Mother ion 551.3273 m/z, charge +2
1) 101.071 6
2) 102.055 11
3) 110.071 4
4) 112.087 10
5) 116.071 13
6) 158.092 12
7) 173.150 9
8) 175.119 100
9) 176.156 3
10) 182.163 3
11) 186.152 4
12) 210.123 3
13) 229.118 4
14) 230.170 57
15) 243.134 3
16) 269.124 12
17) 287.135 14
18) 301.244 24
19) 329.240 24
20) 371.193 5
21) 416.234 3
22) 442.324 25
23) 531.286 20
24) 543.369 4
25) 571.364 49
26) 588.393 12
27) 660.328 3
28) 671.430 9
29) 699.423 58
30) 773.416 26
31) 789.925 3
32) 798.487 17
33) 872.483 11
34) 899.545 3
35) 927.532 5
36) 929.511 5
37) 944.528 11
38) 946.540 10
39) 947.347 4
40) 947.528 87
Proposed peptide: [TMT6plex]-VLEQVER
Conf.: near certain
Error: +0.7 ppm | Matched intensity: 71% | Backbone bonds with an ion: 6 of 6 | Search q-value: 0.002 | Order not shown by the fragments: none
Peak labels: y1+ 175.119, b4+ 699.423, intact tag 230.170, b3+ 571.364, y6+ 773.416, b2+ 442.324, a1+ 301.244, b1+ 329.240, y4+ 531.286, b5+ 798.487, y2-NH3+ 287.135, y1-NH3+ 158.092, immonium E 102.055, immonium R-NH3 112.087, a4+ 671.430, immonium Q 101.071, b6+ 927.532, LEQ internal 371.193, VE internal 229.118, a3+ 543.369, y5+ 660.328, LE internal 243.134

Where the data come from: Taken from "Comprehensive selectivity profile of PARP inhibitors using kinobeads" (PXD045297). Species of origin: Homo sapiens. Recorded for this sample: material: lysate mix of HEK293, K-562, HepG2 cells and placenta; method: kinobeads pull-down, TMT labelled. Peptides were generated by digestion with trypsin.